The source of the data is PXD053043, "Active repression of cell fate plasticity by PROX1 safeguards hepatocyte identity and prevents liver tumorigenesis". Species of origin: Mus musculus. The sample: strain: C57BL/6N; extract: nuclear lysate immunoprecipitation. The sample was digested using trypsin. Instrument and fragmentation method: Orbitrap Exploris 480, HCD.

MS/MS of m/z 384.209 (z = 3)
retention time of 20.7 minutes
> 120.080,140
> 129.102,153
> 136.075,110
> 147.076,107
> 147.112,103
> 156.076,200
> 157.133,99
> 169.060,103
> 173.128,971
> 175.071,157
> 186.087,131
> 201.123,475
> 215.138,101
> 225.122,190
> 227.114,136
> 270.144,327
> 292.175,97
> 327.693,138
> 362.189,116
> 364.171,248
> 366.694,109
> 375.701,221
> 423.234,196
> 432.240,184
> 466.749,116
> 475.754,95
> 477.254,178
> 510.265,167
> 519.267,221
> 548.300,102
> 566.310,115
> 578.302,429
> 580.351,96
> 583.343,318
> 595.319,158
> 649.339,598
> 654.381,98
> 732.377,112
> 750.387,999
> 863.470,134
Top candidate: ISSLTATLHAH
Chance of being right: 0.90
Mods: none
Intensity explained: 74%
Order taken from the database: none
Identified fragments: 156.076 y_1; 227.114 y_2; 364.171 y_3; 477.254 y_4; 578.302 y_5; 649.339 y_6; 750.387 y_7; 375.701 y_7(2+); 863.470 y_8; 432.240 y_8(2+); 475.754 y_9(2+); 519.267 y_10(2+); 201.123 b_2; 732.377 y_7-H2O; 366.694 y_7-H2O(2+); 423.234 y_8-H2O(2+); 466.749 y_9-H2O(2+); 510.265 y_10-H2O(2+); 270.144 b_3-H2O; 173.128 a_2; 147.076 int SS-CO; 175.071 int SS; 215.138 int LT